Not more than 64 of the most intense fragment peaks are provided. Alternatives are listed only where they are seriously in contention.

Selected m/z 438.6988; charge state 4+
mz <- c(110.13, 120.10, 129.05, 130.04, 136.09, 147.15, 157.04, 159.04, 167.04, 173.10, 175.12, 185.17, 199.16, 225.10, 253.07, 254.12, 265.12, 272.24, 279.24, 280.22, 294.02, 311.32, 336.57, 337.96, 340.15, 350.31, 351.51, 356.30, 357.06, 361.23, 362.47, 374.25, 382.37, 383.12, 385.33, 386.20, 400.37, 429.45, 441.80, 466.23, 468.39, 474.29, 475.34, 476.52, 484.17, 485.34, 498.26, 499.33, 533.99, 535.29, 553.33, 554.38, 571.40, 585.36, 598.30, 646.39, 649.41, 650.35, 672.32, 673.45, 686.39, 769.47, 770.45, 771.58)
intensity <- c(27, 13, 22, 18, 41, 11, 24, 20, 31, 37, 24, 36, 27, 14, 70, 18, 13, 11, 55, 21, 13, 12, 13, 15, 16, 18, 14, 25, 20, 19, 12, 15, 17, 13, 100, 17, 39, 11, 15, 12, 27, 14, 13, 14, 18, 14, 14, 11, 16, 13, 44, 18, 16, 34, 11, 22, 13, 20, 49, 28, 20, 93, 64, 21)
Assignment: DHSSGSDPSLPSSHWR
Confidence in the match: very strong, 99%
Mods: none
Molecular formula: C73H106N24O27
Monoisotopic mass: 1750.7659 Da
Precursor error: +0.1 ppm
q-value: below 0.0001
Annotated peaks: y1 (175.12), y2 (361.23), y3 (498.26), y4 (585.36), y5 (672.32), y6 (769.47), y6²⁺ (385.33), y9²⁺ (533.99), b2 (253.07), b3 (340.15), b5 (484.17), a2 (225.10), immonium H (110.13), immonium W (159.04), y5 13C (673.45)

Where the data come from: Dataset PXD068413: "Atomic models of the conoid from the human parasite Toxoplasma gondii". The sample was prepared from Toxoplasma gondii. The enzyme used for digestion was trypsin. MS instrument: Orbitrap Eclipse. Fragment masses are of low resolution, good to about 0.5 m/z.